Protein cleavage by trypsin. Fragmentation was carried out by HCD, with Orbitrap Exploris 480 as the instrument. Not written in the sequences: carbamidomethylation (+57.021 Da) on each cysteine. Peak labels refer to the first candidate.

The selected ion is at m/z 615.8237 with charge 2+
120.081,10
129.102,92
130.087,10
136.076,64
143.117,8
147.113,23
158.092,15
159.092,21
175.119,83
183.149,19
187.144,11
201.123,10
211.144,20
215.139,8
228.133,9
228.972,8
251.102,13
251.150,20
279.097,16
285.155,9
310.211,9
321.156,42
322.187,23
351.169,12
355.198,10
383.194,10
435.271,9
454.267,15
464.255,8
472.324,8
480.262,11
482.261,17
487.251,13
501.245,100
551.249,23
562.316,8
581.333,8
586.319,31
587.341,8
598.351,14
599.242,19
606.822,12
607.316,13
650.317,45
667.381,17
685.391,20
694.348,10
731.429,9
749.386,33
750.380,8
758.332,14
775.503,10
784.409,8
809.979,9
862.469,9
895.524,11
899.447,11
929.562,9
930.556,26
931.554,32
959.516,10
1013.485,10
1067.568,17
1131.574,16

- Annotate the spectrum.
  129.102  y1-18
650.317  y6
749.386  y7
586.319  y6-64
147.113  y1
551.249  y5
685.391  y7-64
1067.568  y11-64
482.261  b5
1131.574  y11
454.267  a5
487.251  y5-64
607.316  precursor-17^2
351.169  y3
606.822  precursor-18^2
480.262  y9^2
895.524  y9-64
383.194  internal-N(+0.98)GPL
130.087  y1-17
959.516  y9
862.469  y8
310.211  internal-PLV
464.255  b5-18
581.333  b6

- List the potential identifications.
  1. VN(+0.98)GPLVVAEGM(+15.99)K [0.99]